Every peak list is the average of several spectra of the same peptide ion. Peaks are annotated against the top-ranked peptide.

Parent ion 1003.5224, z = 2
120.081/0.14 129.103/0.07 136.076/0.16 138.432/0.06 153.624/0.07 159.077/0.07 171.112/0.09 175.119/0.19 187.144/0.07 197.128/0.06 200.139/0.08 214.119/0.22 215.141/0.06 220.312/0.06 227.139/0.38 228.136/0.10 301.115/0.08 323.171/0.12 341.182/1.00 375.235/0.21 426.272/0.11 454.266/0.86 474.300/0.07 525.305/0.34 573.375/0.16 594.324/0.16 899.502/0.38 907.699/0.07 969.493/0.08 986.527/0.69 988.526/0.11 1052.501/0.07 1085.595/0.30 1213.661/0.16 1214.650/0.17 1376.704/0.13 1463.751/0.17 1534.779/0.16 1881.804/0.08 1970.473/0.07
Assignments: {"y(1)+": 175.119, "y(3)+": 375.235, "y(4)+": 474.300, "y(5)+": 573.375, "y(8)+": 899.502, "y(9)+": 986.527, "y(10)+": 1085.595, "y(11)+": 1213.661, "y(12)+": 1376.704, "y(13)+": 1463.751, "y(14)+": 1534.779, "y(9)-NH3+": 969.493, "int AS": 159.077, "int QV-CO": 200.139, "int QV": 228.136, "Y immonium": 136.076, "y(11)+ isotope": 1214.650}
Interpretation: VVN[Methylthio]IASYQVSPNDVVSIR, 0.99
Chemical formula: C87H144N24O28S
Calculated monoisotopic mass: 2005.0303 Da
Matched intensity: 43%
Bond coverage: 11 of 17

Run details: The sample material stems from Escherichia coli. Peptides were fragmented with HCD.